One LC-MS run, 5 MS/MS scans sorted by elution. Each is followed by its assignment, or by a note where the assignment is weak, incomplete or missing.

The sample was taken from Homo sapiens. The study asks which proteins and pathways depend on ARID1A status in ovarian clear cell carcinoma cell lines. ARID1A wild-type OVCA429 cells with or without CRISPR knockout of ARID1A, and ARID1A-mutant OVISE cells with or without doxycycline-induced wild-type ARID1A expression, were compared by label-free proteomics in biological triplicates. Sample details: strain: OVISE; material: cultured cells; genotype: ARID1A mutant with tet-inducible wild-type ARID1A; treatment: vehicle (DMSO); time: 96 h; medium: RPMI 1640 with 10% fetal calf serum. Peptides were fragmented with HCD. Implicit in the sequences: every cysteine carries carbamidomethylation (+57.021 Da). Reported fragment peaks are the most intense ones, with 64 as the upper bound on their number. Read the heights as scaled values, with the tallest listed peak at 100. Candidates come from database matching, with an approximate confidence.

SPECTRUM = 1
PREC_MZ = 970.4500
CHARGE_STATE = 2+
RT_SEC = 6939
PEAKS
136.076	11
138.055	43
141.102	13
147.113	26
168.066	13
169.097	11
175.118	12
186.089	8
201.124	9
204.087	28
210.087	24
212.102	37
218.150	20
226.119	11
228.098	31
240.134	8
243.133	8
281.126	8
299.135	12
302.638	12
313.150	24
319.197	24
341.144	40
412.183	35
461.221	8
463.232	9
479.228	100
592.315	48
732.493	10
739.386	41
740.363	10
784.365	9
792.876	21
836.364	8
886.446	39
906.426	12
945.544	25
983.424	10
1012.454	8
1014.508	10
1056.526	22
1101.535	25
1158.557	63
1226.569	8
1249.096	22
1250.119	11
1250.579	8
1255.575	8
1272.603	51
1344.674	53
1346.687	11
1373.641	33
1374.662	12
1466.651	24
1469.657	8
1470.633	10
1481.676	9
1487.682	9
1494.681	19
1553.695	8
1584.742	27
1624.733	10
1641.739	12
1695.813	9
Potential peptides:
- (+42.01)-ANAGPNTNGSQFFICTAK - near certain, 99%
Mods: acetylation on the N-terminus; Calculated monoisotopic mass: 1938.8894 Da; Explained intensity: 56%; Observed mass: 1938.885 Da
Peak labels:
y1: 147.113
y2: 218.150
y3: 319.197
y4: 479.228
y5: 592.315
y6: 739.386
y7: 886.446
y8: 1014.508
y9: 1101.535
y10: 1158.557
y11: 1272.603
y12: 1373.641
y13: 1487.682
y14: 1584.742
y14(2+): 792.876
b2: 228.098
b3: 299.135
y2-NH3: 201.124
y4-H2O: 461.221
y11-NH3: 1255.575
y14-NH3(2+): 784.365
y15-NH3: 1624.733
b2-H2O: 210.087
b3-H2O: 281.126
internal-NA: 186.089
internal-PN: 212.102
internal-AGP: 226.119
internal-PNT: 313.150

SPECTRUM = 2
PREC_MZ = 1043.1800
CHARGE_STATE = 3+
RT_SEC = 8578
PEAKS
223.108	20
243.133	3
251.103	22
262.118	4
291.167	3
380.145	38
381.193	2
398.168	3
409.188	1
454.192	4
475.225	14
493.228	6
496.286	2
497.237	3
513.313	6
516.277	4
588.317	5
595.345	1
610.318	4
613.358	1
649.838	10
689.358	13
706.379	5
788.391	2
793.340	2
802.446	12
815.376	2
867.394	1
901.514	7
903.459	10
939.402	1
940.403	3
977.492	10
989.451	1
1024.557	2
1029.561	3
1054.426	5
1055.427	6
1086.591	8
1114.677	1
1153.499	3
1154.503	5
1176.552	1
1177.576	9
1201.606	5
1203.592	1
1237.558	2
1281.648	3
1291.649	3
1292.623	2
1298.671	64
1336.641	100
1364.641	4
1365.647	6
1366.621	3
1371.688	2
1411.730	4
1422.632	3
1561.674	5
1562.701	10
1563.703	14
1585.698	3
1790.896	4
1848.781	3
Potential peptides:
- EM(+15.99)ATVASSSSLEKSYELPDGQVITIGNER - very likely, 90%
Mods: oxidation on M2; Calculated monoisotopic mass: 3126.5027 Da; Explained intensity: 41%; Species: Homo sapiens; Observed mass: 3126.518 Da
Peak labels:
y4: 475.225
y5: 588.317
y6: 689.358
y7: 802.446
y8: 901.514
y9: 1029.561
y10: 1086.591
y11: 1201.606
y12: 1298.671
y12(2+): 649.838
y13(2+): 706.379
y16: 1790.896
b8: 793.340
y12-NH3: 1281.648
internal-SYE: 380.145
internal-PDGQ: 398.168
internal-SYEL: 493.228
internal-PDGQV: 497.237
internal-PDGQVI: 610.318

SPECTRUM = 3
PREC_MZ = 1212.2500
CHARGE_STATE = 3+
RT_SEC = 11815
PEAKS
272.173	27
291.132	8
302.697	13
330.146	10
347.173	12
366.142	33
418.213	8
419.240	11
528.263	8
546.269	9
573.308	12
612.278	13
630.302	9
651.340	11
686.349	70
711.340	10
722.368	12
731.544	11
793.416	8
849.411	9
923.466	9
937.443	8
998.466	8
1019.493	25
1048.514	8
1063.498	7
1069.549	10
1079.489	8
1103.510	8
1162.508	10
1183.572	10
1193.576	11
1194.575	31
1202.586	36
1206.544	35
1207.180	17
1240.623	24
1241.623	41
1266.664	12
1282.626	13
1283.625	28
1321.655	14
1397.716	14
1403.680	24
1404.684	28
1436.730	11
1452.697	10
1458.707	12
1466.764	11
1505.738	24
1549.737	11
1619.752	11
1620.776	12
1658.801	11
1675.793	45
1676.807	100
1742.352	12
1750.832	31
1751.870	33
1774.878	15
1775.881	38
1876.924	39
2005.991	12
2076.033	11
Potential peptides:
- FPSDAPLEEARQFAAQTVGNTYGNFSLATMFPR picked at isotope +1 - toss-up, 45%
- FPSDAPLEEARQ(+0.98)FAAQTVGNTYGNFSLATMFPR - long shot, 25%
- FPSDAPLEEARQFAAQ(+0.98)TVGNTYGNFSLATMFPR - long shot, 15%
Species: Homo sapiens; Observed mass: 3633.728 Da (M+1 peak)
Peak labels, taking the likeliest candidate:
y2: 272.173
y3: 419.240
y5: 651.340
y6: 722.368
y9: 1069.549
y11: 1240.623
y12: 1403.680
y15: 1675.793
y16: 1774.878
y22-NH3(2+): 1202.586
y28-H2O(2+): 1549.737
y11 iso1: 1241.623
y12 iso1: 1404.684
y15 iso1: 1676.807
y16 iso1: 1775.881

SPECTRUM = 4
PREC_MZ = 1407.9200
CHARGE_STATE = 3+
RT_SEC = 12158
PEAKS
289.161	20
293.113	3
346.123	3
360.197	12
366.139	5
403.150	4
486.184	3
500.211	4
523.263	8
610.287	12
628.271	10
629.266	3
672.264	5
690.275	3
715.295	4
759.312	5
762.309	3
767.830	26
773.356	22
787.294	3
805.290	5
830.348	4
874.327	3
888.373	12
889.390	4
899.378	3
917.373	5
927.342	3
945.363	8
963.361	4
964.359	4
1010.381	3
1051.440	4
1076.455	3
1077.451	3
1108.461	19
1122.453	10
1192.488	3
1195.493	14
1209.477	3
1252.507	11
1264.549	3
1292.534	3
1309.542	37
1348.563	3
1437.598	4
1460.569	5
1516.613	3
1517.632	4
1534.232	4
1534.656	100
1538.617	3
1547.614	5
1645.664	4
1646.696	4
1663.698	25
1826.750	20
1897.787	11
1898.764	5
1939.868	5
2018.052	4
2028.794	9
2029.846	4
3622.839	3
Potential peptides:
- SADETWDSAIDTWSPSEWQMAYEPQGGSGYDYSYAGGR picked at isotope +1 - very likely, 90%
Mods: none; Calculated monoisotopic mass: 4219.7290 Da; Explained intensity: 82%; Species: Homo sapiens; Observed mass: 4220.738 Da (M+1 peak)
Peak labels:
y3: 289.161
y4: 360.197
y5: 523.263
y6: 610.287
y7: 773.356
y8: 888.373
y9: 1051.440
y10: 1108.461
y11: 1195.493
y12: 1252.507
y13: 1309.542
y14: 1437.598
y15: 1534.656
y15(2+): 767.830
y16: 1663.698
y17: 1826.750
y18: 1897.787
b4: 403.150
b6: 690.275
b7: 805.290
b9: 963.361
b10: 1076.455
b12: 1292.534
y15-NH3: 1517.632
y15-NH3(2+): 759.312
y16-H2O: 1645.664
y16-NH3: 1646.696
b5-H2O: 486.184
b6-H2O: 672.264
b7-H2O: 787.294
b8-H2O: 874.327
b9-H2O: 945.363
b13-H2O: 1460.569
b14-H2O: 1547.614
internal-YE: 293.113
internal-DET: 346.123
internal-PSEW: 500.211
internal-PSEWQ: 628.271
b9 iso1: 964.359
b10 iso1: 1077.451

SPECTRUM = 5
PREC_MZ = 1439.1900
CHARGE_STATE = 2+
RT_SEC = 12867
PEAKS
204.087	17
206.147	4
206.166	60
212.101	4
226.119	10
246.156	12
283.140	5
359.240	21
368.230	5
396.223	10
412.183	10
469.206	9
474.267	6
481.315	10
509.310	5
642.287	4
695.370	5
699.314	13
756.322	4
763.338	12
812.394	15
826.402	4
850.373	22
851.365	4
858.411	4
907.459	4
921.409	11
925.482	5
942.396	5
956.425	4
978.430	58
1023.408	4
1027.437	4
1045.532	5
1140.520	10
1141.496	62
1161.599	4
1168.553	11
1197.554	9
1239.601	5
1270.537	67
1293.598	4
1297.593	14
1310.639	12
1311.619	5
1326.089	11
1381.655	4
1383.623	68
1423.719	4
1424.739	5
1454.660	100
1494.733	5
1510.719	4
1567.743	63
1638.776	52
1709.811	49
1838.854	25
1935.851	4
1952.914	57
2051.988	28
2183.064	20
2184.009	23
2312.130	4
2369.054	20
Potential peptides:
- ILGPGAGEMVNEAALALEYGASCEDIAR - near certain, 99%
Mods: only the fixed ones; Calculated monoisotopic mass: 2876.3684 Da; Explained intensity: 77%; Species: Homo sapiens; Observed mass: 2876.365 Da
Peak labels:
y2: 246.156
y3: 359.240
y4: 474.267
y6: 763.338
y7: 850.373
y8: 921.409
y9: 978.430
y10: 1141.496
y11: 1270.537
y12: 1383.623
y13: 1454.660
y14: 1567.743
y15: 1638.776
y16: 1709.811
y17: 1838.854
y18: 1952.914
y19: 2051.988
y22: 2369.054
y25(2+): 1297.593
y26(2+): 1326.089
b6: 509.310
b8: 695.370
b9: 826.402
b10: 925.482
b12: 1168.553
b13: 1239.601
b14: 1310.639
b15: 1423.719
y18-NH3: 1935.851
b10-H2O: 907.459
b14-NH3: 1293.598
a6: 481.315
internal-GPG: 212.101
internal-PGA: 226.119
internal-GPGA: 283.140
internal-PGAGE: 412.183